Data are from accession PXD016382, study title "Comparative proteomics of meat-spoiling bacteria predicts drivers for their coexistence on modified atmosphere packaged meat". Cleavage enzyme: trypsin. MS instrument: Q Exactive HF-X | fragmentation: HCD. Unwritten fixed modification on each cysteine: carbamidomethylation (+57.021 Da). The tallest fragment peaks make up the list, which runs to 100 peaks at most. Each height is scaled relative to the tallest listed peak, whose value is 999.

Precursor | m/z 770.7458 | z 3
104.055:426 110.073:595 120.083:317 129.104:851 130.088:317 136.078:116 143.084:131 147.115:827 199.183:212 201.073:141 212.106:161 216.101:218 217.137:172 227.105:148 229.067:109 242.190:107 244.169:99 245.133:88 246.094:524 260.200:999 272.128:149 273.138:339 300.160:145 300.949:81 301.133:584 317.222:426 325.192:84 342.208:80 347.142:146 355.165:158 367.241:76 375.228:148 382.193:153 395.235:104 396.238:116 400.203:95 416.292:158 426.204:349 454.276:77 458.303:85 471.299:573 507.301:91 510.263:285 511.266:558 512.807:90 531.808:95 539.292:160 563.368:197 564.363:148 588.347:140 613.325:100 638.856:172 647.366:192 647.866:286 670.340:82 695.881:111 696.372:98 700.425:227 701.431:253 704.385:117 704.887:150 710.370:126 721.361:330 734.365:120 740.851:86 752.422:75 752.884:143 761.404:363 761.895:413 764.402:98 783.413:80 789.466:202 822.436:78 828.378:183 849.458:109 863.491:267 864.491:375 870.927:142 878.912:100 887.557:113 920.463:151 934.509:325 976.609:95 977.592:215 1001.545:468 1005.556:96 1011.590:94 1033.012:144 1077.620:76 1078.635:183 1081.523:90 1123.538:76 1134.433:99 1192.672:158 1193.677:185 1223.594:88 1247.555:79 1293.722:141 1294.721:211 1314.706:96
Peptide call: HYVNVGIATDTDHGLFVPNIK
Conf.: 99%
Mods: none
Formula: C105H160N28O31
Calculated mass: 2309.1804 Da
Precursor error: +15.2 ppm
Share of listed intensity explained: 34%
Bond coverage: 12 of 20
Measured neutral mass: 2309.216 Da
Order not shown by the fragments: H1-Y2, N4-V5, A8-D12, L15-F16, P18-N19
Annotation: y1 = 147.115; y2 = 260.200; y4 = 471.299; y8 = 887.557; y9^2 = 512.807; y14^2 = 764.402; y16^2 = 849.458; y19^2 = 1005.556; b2 = 301.133; b3 = 400.203; b5 = 613.325; b6 = 670.340; b14^2 = 740.851; b16^2 = 870.927; b17^2 = 920.463; y1-H2O = 129.104; y1-NH3 = 130.088; y2-H2O = 242.190; y4-NH3 = 454.276; b3-H2O = 382.193; a2 = 273.138; int PNI = 325.192; immonium H = 110.073; immonium F = 120.083; immonium Y = 136.078
Likely interfering peptide: MNTNTLYHFVGIK/2 at m/z 769.41, with b2 = 246.094; y3 = 317.222; b3 = 347.142; y4 = 416.292; y6 = 700.425; y7 = 863.491; y9 = 1077.620